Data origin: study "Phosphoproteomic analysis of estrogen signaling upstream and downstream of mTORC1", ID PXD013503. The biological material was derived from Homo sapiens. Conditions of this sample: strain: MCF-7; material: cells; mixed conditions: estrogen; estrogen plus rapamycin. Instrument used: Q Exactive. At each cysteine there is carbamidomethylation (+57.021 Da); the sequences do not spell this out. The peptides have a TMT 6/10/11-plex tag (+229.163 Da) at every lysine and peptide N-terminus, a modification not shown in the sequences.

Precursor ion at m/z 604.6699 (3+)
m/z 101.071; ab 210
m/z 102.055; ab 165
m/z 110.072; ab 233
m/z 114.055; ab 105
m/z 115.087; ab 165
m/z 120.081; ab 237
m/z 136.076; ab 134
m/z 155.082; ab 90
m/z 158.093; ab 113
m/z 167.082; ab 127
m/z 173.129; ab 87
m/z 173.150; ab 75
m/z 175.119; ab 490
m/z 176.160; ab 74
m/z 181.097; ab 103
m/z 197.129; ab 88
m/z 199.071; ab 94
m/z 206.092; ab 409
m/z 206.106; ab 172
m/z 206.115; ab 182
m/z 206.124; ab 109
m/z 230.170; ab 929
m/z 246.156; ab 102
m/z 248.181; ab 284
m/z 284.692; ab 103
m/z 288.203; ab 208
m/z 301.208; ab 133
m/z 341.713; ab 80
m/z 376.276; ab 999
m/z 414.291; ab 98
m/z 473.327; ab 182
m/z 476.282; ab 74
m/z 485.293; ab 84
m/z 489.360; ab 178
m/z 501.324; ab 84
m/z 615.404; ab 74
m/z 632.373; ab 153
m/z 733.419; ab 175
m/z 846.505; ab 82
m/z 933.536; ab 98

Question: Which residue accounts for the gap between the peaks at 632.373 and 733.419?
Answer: The spacing comes out at 101.046. That corresponds to threonine (T), residue mass 101.048.

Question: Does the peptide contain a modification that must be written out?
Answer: Yes. To be listed: phosphorylation on S3.

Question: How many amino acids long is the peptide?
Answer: Residue count: 14.

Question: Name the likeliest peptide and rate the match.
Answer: RLS[+79.9663]NVSLTGVSTIR [almost certain]

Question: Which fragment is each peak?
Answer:
175.12  y1+
288.20  y2+
476.28  y4+
632.37  y6+
733.42  y7+
846.51  y8+
933.54  y9+
158.09  y1-NH3+
284.69  b3-H3PO4++
341.71  b4-H3PO4++
230.17  intact tag

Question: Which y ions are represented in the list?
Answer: y1, y2, y4, y6, y7, y8 and y9.

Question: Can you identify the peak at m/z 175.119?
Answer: Identity of m/z 175.119: y1+ - the last residue (R), charge 1+.